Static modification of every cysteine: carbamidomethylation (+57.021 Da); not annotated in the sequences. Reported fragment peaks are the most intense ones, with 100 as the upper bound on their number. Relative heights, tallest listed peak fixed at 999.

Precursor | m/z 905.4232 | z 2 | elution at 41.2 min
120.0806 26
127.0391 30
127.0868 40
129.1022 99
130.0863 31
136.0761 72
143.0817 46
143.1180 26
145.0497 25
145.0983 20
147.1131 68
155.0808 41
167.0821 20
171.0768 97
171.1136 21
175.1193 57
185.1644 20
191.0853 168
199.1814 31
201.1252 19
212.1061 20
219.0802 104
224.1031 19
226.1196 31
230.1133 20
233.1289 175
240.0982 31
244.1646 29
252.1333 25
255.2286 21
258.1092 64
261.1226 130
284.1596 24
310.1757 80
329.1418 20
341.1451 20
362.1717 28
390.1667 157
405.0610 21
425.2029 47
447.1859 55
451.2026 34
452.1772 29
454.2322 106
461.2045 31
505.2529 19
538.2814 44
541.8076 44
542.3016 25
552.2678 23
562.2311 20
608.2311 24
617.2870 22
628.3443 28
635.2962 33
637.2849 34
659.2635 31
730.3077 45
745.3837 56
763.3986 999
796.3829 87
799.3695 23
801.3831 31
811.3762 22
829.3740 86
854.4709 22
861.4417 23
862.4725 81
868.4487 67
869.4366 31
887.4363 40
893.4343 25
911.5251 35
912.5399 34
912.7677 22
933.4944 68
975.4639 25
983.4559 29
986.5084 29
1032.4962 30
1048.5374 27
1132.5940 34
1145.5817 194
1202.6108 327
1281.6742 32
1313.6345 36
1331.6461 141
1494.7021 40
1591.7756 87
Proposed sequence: M[+15.9949]APYQ[+0.9840]GPDAVPGALDYK (prob. 99%)
Formula: C81H120N18O27S; Calculated mass: 1808.8291 Da; Precursor error: +1.5 ppm; Bonds covered: 13 of 16; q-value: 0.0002; Taxon: Homo sapiens; Order not fixed by the main ion series: M1-A2, P11-A13
Ions assigned:
- 129.10: y1-H2O
- 130.09: y1-NH3
- 136.08: imm. Y
- 143.12: internal AV-CO
- 147.11: y1
- 155.08: b2-CH4SO
- 171.11: internal AV
- 191.09: a2
- 219.08: b2
- 226.12: internal PGA
- 233.13: internal PY-CO
- 252.13: b3-CH4SO
- 261.12: internal PY
- 310.18: y2
- 341.15: internal GPDA
- 390.17: internal PYQ[+0.9840]
- 425.20: y3
- 447.19: internal PYQ[+0.9840]G
- 454.23: internal PGALD
- 461.20: internal APYQ[+0.9840]
- 538.28: y4
- 608.23: b5
- 659.26: internal PYQ[+0.9840]GPD
- 745.38: y7-H2O
- 763.40: y7
- 796.38: y15(2+)
- 862.47: y8
- 933.49: y9
- 1048.54: y10
- 1145.58: y11
- 1202.61: y12
- 1313.63: y13-H2O
- 1331.65: y13
- 1494.70: y14
- 1591.78: y15

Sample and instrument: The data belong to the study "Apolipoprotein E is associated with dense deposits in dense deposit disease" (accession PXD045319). This one is from Homo sapiens. Sample conditions: material: laser-microdissected glomeruli (FFPE kidney biopsy). Proteins were cut into peptides with trypsin.